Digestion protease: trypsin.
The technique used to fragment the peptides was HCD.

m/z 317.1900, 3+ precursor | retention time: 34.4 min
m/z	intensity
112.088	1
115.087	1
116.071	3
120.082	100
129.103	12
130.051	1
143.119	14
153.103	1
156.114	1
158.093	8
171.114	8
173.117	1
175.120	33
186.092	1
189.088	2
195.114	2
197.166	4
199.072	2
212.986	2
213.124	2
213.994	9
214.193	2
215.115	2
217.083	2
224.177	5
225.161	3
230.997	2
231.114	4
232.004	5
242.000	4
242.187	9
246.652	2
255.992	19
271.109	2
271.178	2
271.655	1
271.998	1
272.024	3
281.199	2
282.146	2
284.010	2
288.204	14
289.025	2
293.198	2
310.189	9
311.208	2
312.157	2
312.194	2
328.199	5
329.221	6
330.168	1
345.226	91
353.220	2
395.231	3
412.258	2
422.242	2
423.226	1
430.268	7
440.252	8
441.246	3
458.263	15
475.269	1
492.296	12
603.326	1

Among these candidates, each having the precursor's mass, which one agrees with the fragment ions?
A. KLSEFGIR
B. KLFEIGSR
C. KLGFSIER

Choice A, KLSEFGIR. Matched b and y fragment ions: 9 for A, 2 for B and 2 for C.

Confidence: 0.99
Identified fragments:
175.120  y_1
288.204  y_2
345.226  y_3
173.117  y_3 2+
492.296  y_4
246.652  y_4 2+
242.187  b_2
329.221  b_3
458.263  b_4
158.093  y_1-NH3
271.178  y_2-NH3
328.199  y_3-NH3
475.269  y_4-NH3
603.326  y_5-H2O
224.177  b_2-H2O
225.161  b_2-NH3
311.208  b_3-H2O
312.194  b_3-NH3
440.252  b_4-H2O
214.193  a_2
430.268  a_4
143.119  GI-CO internal
171.114  GI internal
189.088  SE-CO internal
199.072  SE-H2O internal
217.083  SE internal
312.157  LSE-H2O internal
330.168  LSE internal
112.088  imm(R-NH3)
120.082  imm(F)